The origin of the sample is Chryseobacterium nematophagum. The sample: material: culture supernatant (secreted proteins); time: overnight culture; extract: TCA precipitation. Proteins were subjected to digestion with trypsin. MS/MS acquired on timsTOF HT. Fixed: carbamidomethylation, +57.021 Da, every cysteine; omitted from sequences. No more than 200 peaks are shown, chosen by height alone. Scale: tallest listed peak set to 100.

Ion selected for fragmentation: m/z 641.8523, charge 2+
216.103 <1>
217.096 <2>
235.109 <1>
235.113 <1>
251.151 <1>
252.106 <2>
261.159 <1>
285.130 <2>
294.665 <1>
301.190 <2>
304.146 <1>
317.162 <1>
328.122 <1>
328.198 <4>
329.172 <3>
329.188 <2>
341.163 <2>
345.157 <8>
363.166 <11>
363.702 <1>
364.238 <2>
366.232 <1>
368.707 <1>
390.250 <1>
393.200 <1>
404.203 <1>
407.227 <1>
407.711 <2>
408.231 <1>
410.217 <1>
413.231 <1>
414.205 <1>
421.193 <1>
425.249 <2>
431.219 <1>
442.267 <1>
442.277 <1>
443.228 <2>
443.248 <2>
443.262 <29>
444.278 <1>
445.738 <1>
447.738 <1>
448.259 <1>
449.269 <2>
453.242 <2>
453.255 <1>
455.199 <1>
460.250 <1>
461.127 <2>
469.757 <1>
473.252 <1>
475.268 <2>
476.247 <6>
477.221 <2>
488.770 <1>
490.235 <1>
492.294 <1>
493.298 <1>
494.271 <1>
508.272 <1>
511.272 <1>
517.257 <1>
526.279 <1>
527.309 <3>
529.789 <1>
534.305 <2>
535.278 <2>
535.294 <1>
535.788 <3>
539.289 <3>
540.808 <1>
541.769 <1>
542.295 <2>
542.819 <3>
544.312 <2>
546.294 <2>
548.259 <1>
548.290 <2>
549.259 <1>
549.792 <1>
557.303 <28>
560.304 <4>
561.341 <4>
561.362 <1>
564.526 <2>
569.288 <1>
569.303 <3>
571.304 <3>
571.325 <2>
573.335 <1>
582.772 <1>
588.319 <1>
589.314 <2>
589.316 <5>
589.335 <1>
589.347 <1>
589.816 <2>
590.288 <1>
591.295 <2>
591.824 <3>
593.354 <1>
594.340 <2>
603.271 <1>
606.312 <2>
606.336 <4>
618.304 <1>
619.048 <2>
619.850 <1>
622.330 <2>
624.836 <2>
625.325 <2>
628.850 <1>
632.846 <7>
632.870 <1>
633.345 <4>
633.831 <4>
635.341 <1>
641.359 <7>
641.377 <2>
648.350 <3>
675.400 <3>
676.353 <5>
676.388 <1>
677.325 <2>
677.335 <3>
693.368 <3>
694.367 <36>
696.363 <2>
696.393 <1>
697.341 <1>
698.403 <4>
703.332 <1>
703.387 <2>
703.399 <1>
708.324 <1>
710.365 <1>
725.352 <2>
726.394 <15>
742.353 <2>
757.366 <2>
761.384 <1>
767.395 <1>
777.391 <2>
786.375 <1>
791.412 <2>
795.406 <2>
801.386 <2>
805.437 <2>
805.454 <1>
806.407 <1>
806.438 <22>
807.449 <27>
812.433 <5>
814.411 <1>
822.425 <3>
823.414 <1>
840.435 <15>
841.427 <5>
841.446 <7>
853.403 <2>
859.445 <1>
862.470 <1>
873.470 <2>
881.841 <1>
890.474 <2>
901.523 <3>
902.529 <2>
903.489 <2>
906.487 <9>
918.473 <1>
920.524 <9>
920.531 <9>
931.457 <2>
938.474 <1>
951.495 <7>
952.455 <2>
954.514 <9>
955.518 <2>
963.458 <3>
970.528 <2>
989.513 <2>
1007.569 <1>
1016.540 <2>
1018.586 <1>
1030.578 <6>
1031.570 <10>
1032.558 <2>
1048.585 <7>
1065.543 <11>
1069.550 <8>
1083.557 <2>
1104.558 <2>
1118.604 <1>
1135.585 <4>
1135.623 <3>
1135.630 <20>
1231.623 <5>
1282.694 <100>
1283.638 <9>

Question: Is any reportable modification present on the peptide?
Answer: The answer is no.

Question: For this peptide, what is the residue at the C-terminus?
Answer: Lysine [K].

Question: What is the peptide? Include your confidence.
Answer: FSQLLHNPQAK (prob. 0.99)

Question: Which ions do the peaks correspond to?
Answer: b2-H2O = 217.10, b2 = 235.11, y3-H2O = 328.20, b3-H2O = 345.16, b3 = 363.17, b6(2+) = 363.70, y4-H2O = 425.25, int. SQLL = 442.27, y4 = 443.26, a4 = 448.26, b4 = 476.25, int. HNPQ = 477.22, int. QLLH = 492.29, y5 = 557.30, a5 = 561.34, b5-H2O = 571.33, b5 = 589.34, precursor-H2O(2+) = 632.85, precursor-H2O(2+) isotope = 633.35, y6-NH3 = 677.34, y6 = 694.37, a6 = 698.40, b6 = 726.39, y7 = 807.45, b7-H2O = 822.43, b7-NH3 = 823.41, b7 = 840.44, b7 isotope = 841.45, y8 = 920.53, y9-NH3 = 1031.57, y9 = 1048.59, b9 = 1065.54, y10-NH3 = 1118.60, y10 = 1135.62, precursor = 1282.69

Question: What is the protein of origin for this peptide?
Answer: GNAT family N-acetyltransferase (D1632_04370, A0A3M7LEI9), residues 36 to 46.

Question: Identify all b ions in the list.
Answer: b2, b3, b4, b5, b6, b7 and b9.

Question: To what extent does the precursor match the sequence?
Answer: The expected m/z is 641.8488, making the error +5.5 ppm.

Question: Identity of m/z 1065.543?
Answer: The ion observed at m/z 1065.543 is b9. It represents the first 9 residues (FSQLLHNPQ), charge 1+.